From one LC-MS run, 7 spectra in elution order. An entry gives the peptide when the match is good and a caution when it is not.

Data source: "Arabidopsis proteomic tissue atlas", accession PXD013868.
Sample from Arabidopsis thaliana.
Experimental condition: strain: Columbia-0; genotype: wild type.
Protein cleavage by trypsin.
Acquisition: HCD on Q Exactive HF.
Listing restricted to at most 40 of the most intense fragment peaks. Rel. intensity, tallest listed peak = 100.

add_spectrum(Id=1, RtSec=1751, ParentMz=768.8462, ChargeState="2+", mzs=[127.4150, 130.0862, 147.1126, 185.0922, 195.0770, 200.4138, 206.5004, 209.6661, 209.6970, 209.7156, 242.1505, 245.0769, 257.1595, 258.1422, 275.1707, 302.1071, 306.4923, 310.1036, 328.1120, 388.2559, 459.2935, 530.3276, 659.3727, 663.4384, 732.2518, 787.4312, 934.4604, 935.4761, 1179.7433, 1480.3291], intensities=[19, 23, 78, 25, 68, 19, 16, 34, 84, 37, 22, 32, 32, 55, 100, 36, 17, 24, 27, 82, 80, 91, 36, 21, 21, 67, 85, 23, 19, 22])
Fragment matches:
y1+ +K: 147.1126
y2+ +Q: 275.1707
y3+ +I: 388.2559
y4+ +A: 459.2935
y5+ +A: 530.3276
y6+ +E: 659.3727
y7+ +Q: 787.4312
y8+ +M[Oxidation]: 934.4604
y1-NH3+: 130.0862
y2-H2O+: 257.1595
y2-NH3+: 258.1422
b3-H2O+: 328.1120
b6-H2O+: 732.2518
int(IQ): 242.1505
int(DE): 245.0769
Top candidate: ETDEQM[Oxidation]QEAAIQK - 99%
Modified residues: oxidation on M6; Chemical formula: C61H101N17O27S; Calculated mass: 1535.6774 Da; Neutral mass: 1535.678 Da

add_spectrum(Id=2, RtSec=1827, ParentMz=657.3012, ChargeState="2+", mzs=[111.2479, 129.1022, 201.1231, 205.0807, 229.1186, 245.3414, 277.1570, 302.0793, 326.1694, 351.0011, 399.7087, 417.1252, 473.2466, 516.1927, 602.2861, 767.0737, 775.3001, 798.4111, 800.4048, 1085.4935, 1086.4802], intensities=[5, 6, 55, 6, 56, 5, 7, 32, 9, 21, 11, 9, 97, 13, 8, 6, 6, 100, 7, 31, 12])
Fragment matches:
y5+: 473.2466
y6+ +E: 602.2861
y8+ +PV: 798.4111
y8++: 399.7087
y11+ +DGD: 1085.4935
b2+ +VE: 229.1186
b5+ +DGD: 516.1927
a2+: 201.1231
int(PVE): 326.1694
int(EDGD): 417.1252
Top candidate: VEDGDPVEPGSGR - 90%
Modified residues: none; Chemical formula: C53H84N16O23; Calculated mass: 1312.5895 Da; Neutral mass: 1312.588 Da

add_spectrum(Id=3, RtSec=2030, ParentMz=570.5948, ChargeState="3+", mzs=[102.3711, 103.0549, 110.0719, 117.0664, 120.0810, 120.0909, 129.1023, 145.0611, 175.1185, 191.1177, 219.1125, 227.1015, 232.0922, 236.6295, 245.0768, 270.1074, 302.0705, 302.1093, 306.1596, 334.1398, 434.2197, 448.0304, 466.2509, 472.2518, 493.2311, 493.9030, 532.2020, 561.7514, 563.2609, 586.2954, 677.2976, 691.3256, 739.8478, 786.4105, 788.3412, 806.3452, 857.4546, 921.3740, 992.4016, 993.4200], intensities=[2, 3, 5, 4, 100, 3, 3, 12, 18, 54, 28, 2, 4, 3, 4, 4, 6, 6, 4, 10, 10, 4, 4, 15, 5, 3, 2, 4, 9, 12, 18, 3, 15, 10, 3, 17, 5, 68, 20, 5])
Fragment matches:
y1+ +R: 175.1185
y4+ +PAE: 472.2518
y4++: 236.6295
y5+ +N: 586.2954
y7+ +SI: 786.4105
y8+ +A: 857.4546
y12++: 691.3256
y13++ +P: 739.8478
b2+ +SG: 145.0611
b3+ +S: 232.0922
a2+: 117.0664
H immonium: 110.0719
Top candidate: SGSPEEEHASINPAER - 99%
Modified residues: none; Chemical formula: C69H108N22O29; Calculated mass: 1708.7653 Da; Neutral mass: 1708.763 Da
Likely interfering peptide: FADENEQMR (2+), giving b2+ 219.1125, y2+ 306.1596, b3+ 334.1398, y3+ 434.2197, y4+ 563.2609, y6+ 806.3452, y7+ 921.3740

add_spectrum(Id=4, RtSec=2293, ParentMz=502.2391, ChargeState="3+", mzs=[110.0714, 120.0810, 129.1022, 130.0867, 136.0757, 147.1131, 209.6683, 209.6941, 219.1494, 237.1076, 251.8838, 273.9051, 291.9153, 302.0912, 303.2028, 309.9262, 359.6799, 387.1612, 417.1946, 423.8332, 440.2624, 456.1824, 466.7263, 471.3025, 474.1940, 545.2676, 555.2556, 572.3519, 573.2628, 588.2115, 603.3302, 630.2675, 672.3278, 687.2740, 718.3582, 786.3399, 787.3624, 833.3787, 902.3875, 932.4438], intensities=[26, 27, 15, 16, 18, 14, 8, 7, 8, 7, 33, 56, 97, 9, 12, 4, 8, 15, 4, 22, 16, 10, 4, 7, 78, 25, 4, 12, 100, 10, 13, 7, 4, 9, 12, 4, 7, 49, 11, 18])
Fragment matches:
y1+ +K: 147.1131
y3+ +GV: 303.2028
y4+ +H: 440.2624
y5+ +Y: 603.3302
y6+ +D: 718.3582
y6++: 359.6799
y7+ +D: 833.3787
y7++: 417.1946
y8+ +V: 932.4438
y8++: 466.7263
b3+ +RDD: 387.1612
b4+ +S: 474.1940
b5+ +V: 573.2628
b6+ +V: 672.3278
b7+ +D: 787.3624
b8+ +D: 902.3875
b11++ +YHG: 630.2675
y1-H2O+: 129.1022
y1-NH3+: 130.0867
b4-H2O+: 456.1824
b5-H2O+: 555.2556
a5+: 545.2676
H immonium: 110.0714
Y immonium: 136.0757
Top candidate: RDDSVVDDYHGVK - 99%
Modified residues: none; Chemical formula: C63H97N19O24; Calculated mass: 1503.6954 Da; Neutral mass: 1503.695 Da

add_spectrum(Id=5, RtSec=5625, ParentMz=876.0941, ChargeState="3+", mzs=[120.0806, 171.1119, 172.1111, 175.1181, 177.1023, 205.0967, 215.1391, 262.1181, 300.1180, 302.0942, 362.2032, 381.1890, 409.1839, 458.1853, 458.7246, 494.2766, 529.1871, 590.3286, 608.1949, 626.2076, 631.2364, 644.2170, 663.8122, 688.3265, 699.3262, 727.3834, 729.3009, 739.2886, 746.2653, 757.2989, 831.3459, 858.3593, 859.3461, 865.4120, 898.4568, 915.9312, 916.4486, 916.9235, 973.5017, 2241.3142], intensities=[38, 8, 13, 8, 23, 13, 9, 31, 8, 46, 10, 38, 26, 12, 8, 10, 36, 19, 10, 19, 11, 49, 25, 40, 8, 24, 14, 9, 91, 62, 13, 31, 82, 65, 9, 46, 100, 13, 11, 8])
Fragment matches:
y4+: 362.2032
y9+: 916.4486
y9++: 458.7246
b6+: 688.3265
b8+ +PL: 898.4568
b13++: 663.8122
b14++ +A: 699.3262
F immonium: 120.0806
Top candidate: HFGQFAPLGGDQAAAELPGDWVSAGK - 60%
Neutral mass: 2625.260 Da

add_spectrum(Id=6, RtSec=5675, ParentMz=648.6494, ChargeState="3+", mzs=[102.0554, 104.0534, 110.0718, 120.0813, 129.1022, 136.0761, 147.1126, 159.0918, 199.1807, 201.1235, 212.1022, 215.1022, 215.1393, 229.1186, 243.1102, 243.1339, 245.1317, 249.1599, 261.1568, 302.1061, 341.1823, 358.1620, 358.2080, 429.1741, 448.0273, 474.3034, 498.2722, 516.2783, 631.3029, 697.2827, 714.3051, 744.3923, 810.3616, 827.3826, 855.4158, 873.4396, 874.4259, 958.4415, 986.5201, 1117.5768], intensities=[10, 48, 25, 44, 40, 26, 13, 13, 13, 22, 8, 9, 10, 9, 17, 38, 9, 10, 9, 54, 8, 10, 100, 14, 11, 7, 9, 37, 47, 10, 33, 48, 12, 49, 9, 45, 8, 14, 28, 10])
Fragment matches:
y1+ +K: 147.1126
y2+ +N: 261.1568
y3+ +P: 358.2080
y5+ +GT: 516.2783
y6+ +D: 631.3029
y7+ +L: 744.3923
y8+ +E: 873.4396
y9+ +L: 986.5201
y10+ +M: 1117.5768
b2+ +NQ: 243.1102
b4+ +AD: 429.1741
b7+ +VDA: 714.3051
b8+ +L: 827.3826
b9+ +M: 958.4415
y1-H2O+: 129.1022
y3-NH3+: 341.1823
y5-H2O+: 498.2722
y8-H2O+: 855.4158
b7-NH3+: 697.2827
b8-NH3+: 810.3616
int(LD-CO): 201.1235
int(PN): 212.1022
int(DV): 215.1022
int(LE-CO): 215.1393
int(LD): 229.1186
int(LE): 243.1339
int(LM): 245.1317
int(ELD): 358.1620
E immonium: 102.0554
M immonium: 104.0534
Top candidate: NQADVDALMLELDGTPNK - 99%
Modified residues: none; Chemical formula: C81H134N22O31S; Calculated mass: 1942.9306 Da; Neutral mass: 1942.926 Da

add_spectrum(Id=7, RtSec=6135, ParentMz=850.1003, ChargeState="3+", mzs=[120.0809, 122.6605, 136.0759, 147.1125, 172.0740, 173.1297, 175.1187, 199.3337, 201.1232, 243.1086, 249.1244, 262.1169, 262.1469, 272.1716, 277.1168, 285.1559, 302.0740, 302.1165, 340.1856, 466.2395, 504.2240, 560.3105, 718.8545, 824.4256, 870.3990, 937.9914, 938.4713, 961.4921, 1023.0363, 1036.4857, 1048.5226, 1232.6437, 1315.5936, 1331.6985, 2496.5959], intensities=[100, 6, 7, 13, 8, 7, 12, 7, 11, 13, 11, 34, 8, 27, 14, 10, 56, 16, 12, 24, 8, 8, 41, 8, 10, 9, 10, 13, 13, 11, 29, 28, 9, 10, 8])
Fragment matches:
y1+ +R: 175.1187
y2+ +S: 262.1469
y4+ +GF: 466.2395
y9+: 961.4921
y10+ +S: 1048.5226
y12+ +AL: 1232.6437
y13+ +V: 1331.6985
y18++: 937.9914
y20++ +GL: 1023.0363
b2+ +FN: 262.1169
b4+ +NQ: 504.2240
int(LS-CO): 173.1297
int(LS): 201.1232
int(NQ): 243.1086
F immonium: 120.0809
Top candidate: FNNQGLDLTDVVALSGSHTIGFSR - 90%
Modified residues: none; Chemical formula: C111H174N32O37; Calculated mass: 2547.2718 Da; Neutral mass: 2547.279 Da